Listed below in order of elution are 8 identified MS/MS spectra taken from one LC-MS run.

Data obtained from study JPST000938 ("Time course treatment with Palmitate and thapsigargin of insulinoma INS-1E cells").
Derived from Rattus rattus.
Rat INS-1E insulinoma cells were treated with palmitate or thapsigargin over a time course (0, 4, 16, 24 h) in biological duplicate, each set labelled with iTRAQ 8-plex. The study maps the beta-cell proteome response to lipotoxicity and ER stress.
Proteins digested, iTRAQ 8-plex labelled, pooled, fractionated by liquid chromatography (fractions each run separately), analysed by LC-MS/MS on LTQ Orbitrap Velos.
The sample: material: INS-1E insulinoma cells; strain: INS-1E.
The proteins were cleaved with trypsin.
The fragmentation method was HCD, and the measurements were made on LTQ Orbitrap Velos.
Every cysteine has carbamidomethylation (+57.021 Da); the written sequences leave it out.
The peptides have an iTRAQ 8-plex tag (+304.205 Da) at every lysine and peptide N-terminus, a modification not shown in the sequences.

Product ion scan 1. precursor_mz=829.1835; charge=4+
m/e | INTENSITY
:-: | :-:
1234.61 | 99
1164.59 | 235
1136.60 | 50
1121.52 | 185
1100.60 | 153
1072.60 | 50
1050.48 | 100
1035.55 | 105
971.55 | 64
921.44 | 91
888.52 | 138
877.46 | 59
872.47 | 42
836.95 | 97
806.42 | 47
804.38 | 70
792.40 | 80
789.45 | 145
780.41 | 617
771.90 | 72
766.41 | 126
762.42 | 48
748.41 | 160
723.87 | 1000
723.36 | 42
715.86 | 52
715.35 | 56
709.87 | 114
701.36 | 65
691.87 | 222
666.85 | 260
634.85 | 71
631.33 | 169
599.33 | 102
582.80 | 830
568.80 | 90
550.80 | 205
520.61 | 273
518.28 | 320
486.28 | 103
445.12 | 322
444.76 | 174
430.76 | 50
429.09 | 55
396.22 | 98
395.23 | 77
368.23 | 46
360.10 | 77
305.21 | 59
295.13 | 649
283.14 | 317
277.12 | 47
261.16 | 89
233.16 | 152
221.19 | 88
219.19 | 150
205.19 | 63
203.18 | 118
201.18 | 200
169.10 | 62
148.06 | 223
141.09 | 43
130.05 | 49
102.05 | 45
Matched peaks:
m/z 148.06: y1 +E
m/z 295.13: y2 +F
m/z 789.45: b5
m/z 395.23: b5^2+
m/z 888.52: b6 +V
m/z 444.76: b6^2+
m/z 1035.55: b7 +M[Oxidation]
m/z 518.28: b7^2+
m/z 1164.59: b8 +E
m/z 582.80: b8^2+
m/z 631.33: b9^2+ +P
m/z 666.85: b10^2+ +A
m/z 723.87: b11^2+ +N
m/z 780.41: b12^2+ +L
m/z 836.95: b13^2+ +L
m/z 872.47: b14^2+ +A
m/z 130.05: y1-H2O
m/z 277.12: y2-H2O
m/z 971.55: b7-CH4SO
m/z 1100.60: b8-CH4SO
m/z 771.90: b12-NH3^2+
m/z 1136.60: a8
m/z 169.10: internal PA
m/z 233.16: internal LF-CO
m/z 261.16: internal LF
m/z 283.14: internal PAN
m/z 360.10: internal DED
m/z 396.22: internal PANL
m/z 762.42: internal AEEK
m/z 792.40: internal KDED
m/z 806.42: internal EEKD
m/z 102.05: E immonium
m/z 305.21: intact tag
Rank 1: RAAGEVM[Oxidation]EPANLLAEEKDEDLLFE - 0.99
Theoretical neutral mass: 3312.7009 Da; Matched intensity: 66%; Precursor neutral mass: 3312.705 Da

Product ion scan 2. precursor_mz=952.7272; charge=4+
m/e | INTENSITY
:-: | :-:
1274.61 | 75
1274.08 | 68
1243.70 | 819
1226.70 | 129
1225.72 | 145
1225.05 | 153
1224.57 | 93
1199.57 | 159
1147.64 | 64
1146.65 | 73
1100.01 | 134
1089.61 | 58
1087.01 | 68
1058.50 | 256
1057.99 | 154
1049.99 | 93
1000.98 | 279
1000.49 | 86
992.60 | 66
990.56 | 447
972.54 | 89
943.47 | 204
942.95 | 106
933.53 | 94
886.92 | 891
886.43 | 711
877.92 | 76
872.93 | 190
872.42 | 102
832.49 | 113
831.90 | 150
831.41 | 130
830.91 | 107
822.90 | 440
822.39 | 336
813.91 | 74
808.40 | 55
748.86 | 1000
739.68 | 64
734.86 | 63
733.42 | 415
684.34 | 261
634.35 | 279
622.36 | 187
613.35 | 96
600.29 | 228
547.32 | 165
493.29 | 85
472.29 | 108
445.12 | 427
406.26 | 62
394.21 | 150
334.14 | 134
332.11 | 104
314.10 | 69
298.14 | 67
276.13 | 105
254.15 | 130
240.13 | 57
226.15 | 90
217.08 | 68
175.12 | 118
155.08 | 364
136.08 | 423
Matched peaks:
m/z 175.12: y1 +R
m/z 547.32: y5
m/z 634.35: y6 +S
m/z 733.42: y7 +V
m/z 832.49: y8 +V
m/z 933.53: y9 +T
m/z 990.56: y10 +G
m/z 1089.61: y11 +V
m/z 1146.65: y12 +G
m/z 1243.70: y13 +P
m/z 622.36: y13^2+
m/z 406.26: b1 +T
m/z 493.29: b2 +S
m/z 1199.57: b7
m/z 600.29: b7^2+
m/z 684.34: b9^2+ +PA
m/z 748.86: b10^2+ +E
m/z 822.39: b11^2+ +F
m/z 886.43: b12^2+ +Q
m/z 942.95: b13^2+ +I
m/z 1000.49: b14^2+ +D
m/z 1057.99: b15^2+ +D
m/z 472.29: y4-H2O
m/z 972.54: y10-H2O
m/z 613.35: y13-H2O^2+
m/z 877.92: b12-NH3^2+
m/z 1100.01: b16-NH3^2+
m/z 1224.57: b18-H2O^2+
m/z 1225.05: b18-NH3^2+
m/z 1274.08: b19-H2O^2+
m/z 1274.61: b19-NH3^2+
m/z 155.08: internal PG
m/z 217.08: internal DT
m/z 254.15: internal VPG
m/z 276.13: internal FQ
m/z 298.14: internal EPA
m/z 314.10: internal DDT-H2O
m/z 332.11: internal DDT
m/z 136.08: Y immonium
m/z 822.90: b11^2+ iso1
m/z 886.92: b12^2+ iso1
m/z 1058.50: b15^2+ iso1
m/z 1147.64: y12 iso1
Rank 1: TSYREEEPAEFQIDDTYSVPGVGTVVSGTTLR - 0.99
Theoretical neutral mass: 3806.8793 Da; Matched intensity: 78%; Precursor neutral mass: 3806.880 Da

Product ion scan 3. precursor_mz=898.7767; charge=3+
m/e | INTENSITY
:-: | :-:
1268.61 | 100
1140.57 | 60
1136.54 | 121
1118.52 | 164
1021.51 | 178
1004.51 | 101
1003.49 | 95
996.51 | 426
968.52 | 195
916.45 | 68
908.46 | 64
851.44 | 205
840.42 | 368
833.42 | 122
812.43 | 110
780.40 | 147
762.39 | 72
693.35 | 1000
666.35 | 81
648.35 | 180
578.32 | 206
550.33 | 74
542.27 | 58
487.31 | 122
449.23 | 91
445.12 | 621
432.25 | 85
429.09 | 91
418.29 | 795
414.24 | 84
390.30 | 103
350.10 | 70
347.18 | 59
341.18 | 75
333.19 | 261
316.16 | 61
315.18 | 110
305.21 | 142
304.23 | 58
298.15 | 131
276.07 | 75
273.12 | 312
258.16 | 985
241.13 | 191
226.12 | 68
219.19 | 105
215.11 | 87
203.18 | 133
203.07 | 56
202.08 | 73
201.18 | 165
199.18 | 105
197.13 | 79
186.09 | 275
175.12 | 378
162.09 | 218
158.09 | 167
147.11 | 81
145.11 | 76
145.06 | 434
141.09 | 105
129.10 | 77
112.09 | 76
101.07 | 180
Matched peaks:
m/z 175.12: y1 +R
m/z 333.19: y3 +GT
m/z 432.25: y4 +V
m/z 666.35: y6 +SF
m/z 780.40: y7 +N
m/z 851.44: y8 +A
m/z 418.29: b1 +L
m/z 578.32: b2 +C
m/z 693.35: b3 +D
m/z 840.42: b4 +F
m/z 996.51: b6 +GV
m/z 1140.57: b8 +SG
m/z 1268.61: b9 +Q
m/z 158.09: y1-NH3
m/z 258.16: y2-H2O
m/z 315.18: y3-H2O
m/z 316.16: y3-NH3
m/z 414.24: y4-H2O
m/z 648.35: y6-H2O
m/z 762.39: y7-H2O
m/z 833.42: y8-H2O
m/z 1021.51: y10-CH4SO
m/z 1136.54: y11-CH4SO
m/z 390.30: a1
m/z 550.33: a2
m/z 812.43: a4
m/z 968.52: a6
m/z 145.06: internal SG
m/z 186.09: internal GQ
m/z 202.08: internal NS
m/z 203.07: internal DS
m/z 273.12: internal SGQ
m/z 276.07: internal CD
m/z 350.10: internal DSM[Oxidation]
m/z 101.07: Q immonium
m/z 112.09: R-NH3 immonium
m/z 305.21: intact tag
Rank 1: LCDFGVSGQLIDSM[Oxidation]ANSFVGTR - 0.99
Theoretical neutral mass: 2693.3096 Da; Matched intensity: 72%; Precursor neutral mass: 2693.308 Da

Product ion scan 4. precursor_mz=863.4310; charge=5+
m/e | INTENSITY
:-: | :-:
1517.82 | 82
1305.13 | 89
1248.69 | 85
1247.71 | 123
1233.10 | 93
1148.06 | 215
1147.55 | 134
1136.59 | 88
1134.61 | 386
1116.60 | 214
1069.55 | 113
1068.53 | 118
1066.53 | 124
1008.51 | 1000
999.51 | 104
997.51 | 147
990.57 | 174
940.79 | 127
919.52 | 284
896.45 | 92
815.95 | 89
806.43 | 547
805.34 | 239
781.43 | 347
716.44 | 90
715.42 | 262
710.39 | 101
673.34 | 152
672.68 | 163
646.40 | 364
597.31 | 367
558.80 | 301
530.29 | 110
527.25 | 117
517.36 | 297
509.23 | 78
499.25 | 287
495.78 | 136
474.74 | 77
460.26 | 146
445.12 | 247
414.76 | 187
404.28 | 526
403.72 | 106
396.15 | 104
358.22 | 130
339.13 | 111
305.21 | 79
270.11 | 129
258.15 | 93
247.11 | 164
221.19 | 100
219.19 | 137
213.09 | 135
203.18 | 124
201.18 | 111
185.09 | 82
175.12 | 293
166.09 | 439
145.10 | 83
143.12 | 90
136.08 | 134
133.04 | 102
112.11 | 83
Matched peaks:
m/z 175.12: y1 +R
m/z 597.31: y5
m/z 710.39: y6 +I
m/z 781.43: y7 +A
m/z 896.45: y8 +D
m/z 997.51: y9 +T
m/z 499.25: y9^2+
m/z 1068.53: y10 +A
m/z 1008.51: y15^2+
m/z 672.68: y15^3+
m/z 1147.55: y17^2+ +YD
m/z 940.79: y23^3+
m/z 404.28: b1 +V
m/z 517.36: b2 +L
m/z 646.40: b3 +E
m/z 806.43: b4 +C
m/z 919.52: b5 +L
m/z 990.57: b6 +A
m/z 1134.61: b8 +SG
m/z 1247.71: b9 +I
m/z 999.51: y15-H2O^2+
m/z 1116.60: b8-H2O
m/z 185.09: internal PD-CO
m/z 213.09: internal PD
m/z 247.11: internal VM[Oxidation]
m/z 258.15: internal SGI
m/z 270.11: internal PDG
m/z 527.25: internal PDGSGI
m/z 133.04: C(cam) immonium
m/z 136.08: Y immonium
m/z 305.21: intact tag
m/z 1069.55: y10 iso1
m/z 1148.06: y17^2+ iso1
m/z 1248.69: b9 iso1
Rank 1: VLECLASGIVM[Oxidation]PDGSGIYDPCEKEATDAIGHLDR - 0.99
Theoretical neutral mass: 4312.1275 Da; Matched intensity: 65%; Precursor neutral mass: 4312.119 Da

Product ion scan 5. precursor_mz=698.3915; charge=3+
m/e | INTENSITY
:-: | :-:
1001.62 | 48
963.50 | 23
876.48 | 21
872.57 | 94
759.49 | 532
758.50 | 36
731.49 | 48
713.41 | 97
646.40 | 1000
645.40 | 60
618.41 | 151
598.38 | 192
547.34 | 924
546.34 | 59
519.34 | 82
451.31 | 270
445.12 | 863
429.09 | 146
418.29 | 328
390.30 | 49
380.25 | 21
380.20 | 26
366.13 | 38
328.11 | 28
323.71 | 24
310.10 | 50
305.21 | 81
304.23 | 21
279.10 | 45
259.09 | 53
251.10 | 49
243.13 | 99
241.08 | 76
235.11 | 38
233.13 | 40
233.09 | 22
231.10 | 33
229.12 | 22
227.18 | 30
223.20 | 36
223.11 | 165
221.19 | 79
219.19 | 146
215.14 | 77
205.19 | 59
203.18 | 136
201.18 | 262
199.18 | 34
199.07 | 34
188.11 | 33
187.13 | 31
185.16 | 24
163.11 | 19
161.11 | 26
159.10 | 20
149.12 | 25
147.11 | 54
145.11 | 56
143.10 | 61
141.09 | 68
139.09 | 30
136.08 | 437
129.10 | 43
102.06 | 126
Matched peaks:
m/z 451.31: y1 +K
m/z 598.38: y2 +F
m/z 713.41: y3 +D
m/z 876.48: y4 +Y
m/z 963.50: y5 +S
m/z 418.29: b1 +L
m/z 547.34: b2 +E
m/z 646.40: b3 +V
m/z 759.49: b4 +I
m/z 872.57: b5 +I
m/z 1001.62: b6 +E
m/z 390.30: a1
m/z 519.34: a2
m/z 618.41: a3
m/z 731.49: a4
m/z 199.18: internal II-CO
m/z 215.14: internal IE-CO
m/z 223.11: internal SY-CO
m/z 227.18: internal II
m/z 229.12: internal EV
m/z 231.10: internal EE-CO
m/z 233.09: internal SY-H2O
m/z 241.08: internal EE-H2O
m/z 243.13: internal IE
m/z 251.10: internal SY
m/z 259.09: internal EE
m/z 279.10: internal YD
m/z 366.13: internal SYD
m/z 102.06: E immonium
m/z 136.08: Y immonium
m/z 305.21: intact tag
Rank 1: LEVIIEESYDFK - 0.99
Theoretical neutral mass: 2092.1553 Da; Matched intensity: 66%; Precursor neutral mass: 2092.153 Da

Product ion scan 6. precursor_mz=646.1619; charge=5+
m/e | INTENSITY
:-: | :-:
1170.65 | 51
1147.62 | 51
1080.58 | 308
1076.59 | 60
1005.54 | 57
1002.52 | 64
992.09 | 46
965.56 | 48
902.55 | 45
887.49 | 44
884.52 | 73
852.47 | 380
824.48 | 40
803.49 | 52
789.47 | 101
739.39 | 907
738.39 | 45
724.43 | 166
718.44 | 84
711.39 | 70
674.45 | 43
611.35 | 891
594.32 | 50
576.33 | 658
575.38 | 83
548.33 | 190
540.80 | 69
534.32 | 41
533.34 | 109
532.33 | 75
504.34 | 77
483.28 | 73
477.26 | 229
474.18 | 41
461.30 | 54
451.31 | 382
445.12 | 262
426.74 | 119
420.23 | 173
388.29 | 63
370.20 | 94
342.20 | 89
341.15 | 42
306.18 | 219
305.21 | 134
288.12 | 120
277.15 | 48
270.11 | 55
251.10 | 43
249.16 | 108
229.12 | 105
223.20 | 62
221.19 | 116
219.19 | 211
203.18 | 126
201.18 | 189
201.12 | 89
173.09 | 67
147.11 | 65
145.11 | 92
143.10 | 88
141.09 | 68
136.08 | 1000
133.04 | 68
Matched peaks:
m/z 451.31: y1 +K
m/z 611.35: y2 +C
m/z 306.18: y2^2+
m/z 724.43: y3 +I
m/z 887.49: y4 +Y
m/z 1002.52: y5 +D
m/z 420.23: b1 +D
m/z 477.26: b2 +G
m/z 576.33: b3 +V
m/z 739.39: b4 +Y
m/z 852.47: b5 +I
m/z 965.56: b6 +L
m/z 1080.58: b7 +D
m/z 884.52: b11^2+
m/z 1170.65: b17^2+
m/z 594.32: y2-NH3
m/z 548.33: a3
m/z 711.39: a4
m/z 824.48: a5
m/z 173.09: internal AT
m/z 201.12: internal LD-CO
m/z 229.12: internal LD
m/z 249.16: internal YI-CO
m/z 270.11: internal DAT-H2O
m/z 277.15: internal YI
m/z 288.12: internal DAT
m/z 342.20: internal ILD
m/z 504.34: internal AK
m/z 575.38: internal AAK
m/z 674.45: internal AAKV
m/z 718.44: internal AKVD
m/z 133.04: C(cam) immonium
m/z 136.08: Y immonium
m/z 305.21: intact tag
Rank 1: DGVYILDLAAKVDATADYICK - 0.99
Theoretical neutral mass: 3225.7723 Da; Matched intensity: 74%; Precursor neutral mass: 3225.773 Da

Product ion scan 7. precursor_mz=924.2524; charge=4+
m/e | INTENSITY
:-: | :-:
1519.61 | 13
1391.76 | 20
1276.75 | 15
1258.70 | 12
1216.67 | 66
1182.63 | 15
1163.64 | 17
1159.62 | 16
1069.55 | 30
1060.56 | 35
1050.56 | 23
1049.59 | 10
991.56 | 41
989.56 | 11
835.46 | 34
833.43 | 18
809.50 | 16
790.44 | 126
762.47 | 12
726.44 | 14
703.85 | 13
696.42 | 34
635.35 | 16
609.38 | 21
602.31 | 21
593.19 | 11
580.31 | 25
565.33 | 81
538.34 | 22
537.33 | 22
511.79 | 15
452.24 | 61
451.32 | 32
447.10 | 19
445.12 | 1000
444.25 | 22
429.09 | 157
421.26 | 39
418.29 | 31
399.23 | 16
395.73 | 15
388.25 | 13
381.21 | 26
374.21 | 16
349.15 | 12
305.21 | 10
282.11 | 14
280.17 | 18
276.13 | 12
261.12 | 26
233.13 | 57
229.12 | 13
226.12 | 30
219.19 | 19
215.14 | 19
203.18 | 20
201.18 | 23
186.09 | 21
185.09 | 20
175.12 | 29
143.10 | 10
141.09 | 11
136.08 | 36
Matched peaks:
m/z 175.12: y1 +R
m/z 421.26: y3 +FV
m/z 635.35: y5 +VD
m/z 835.46: y7 +TV
m/z 991.56: y9 +GV
m/z 1216.67: y11 +PQ
m/z 452.24: b1 +M[Oxidation]
m/z 565.33: b2 +L
m/z 790.44: b4 +PQ
m/z 1050.56: b6 +PY
m/z 1163.64: b7 +L
m/z 1276.75: b8 +L
m/z 1391.76: b9 +D
m/z 726.44: b4-CH4SO
m/z 1258.70: b8-H2O
m/z 537.33: a2
m/z 349.15: internal GQY
m/z 374.21: internal PYL
m/z 399.23: internal PSIT
m/z 602.31: internal PYLLD
m/z 136.08: Y immonium
m/z 305.21: intact tag
Rank 1: M[Oxidation]LPQPYLLDPSITLGQYVQPQGVTVVDFVR - 0.90
Theoretical neutral mass: 3692.9795 Da; Matched intensity: 27%; Precursor neutral mass: 3692.980 Da

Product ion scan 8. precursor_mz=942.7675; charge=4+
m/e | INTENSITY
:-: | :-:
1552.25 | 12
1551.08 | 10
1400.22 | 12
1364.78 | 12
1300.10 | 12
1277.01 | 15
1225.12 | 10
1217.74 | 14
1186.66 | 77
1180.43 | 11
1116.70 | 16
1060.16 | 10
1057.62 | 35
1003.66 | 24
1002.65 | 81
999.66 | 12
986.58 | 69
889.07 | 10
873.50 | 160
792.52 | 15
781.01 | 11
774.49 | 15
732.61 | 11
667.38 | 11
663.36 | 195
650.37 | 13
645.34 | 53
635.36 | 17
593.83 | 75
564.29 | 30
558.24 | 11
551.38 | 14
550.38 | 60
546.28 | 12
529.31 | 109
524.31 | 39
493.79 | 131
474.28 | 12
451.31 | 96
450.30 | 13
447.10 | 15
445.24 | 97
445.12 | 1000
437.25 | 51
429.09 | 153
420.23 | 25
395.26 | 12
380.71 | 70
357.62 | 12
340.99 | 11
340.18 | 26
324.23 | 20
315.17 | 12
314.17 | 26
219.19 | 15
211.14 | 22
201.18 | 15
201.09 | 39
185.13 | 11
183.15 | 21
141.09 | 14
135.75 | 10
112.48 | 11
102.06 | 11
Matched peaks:
m/z 451.31: y1 +K
m/z 550.38: y2 +V
m/z 792.52: y4 +EI
m/z 1002.65: y6 +PL
m/z 1116.70: y7 +N
m/z 1217.74: y8 +T
m/z 420.23: b1 +D
m/z 564.29: b3 +GS
m/z 663.36: b4 +V
m/z 873.50: b6 +PL
m/z 986.58: b7 +L
m/z 1057.62: b8 +A
m/z 1186.66: b9 +E
m/z 774.49: y4-H2O
m/z 546.28: b3-H2O
m/z 645.34: b4-H2O
m/z 635.36: a4
m/z 314.17: internal LAE
m/z 315.17: internal SQV
m/z 324.23: internal PLL
m/z 340.18: internal PLE
m/z 395.26: internal PLLA
m/z 524.31: internal PLLAE
m/z 102.06: E immonium
m/z 551.38: y2 iso1
m/z 1003.66: y6 iso1
Rank 1: DGSVPLLAEIFAGGCAGGSQVIFTNPLEIVK - 0.90
Theoretical neutral mass: 3767.0429 Da; Matched intensity: 36%; Precursor neutral mass: 3767.041 Da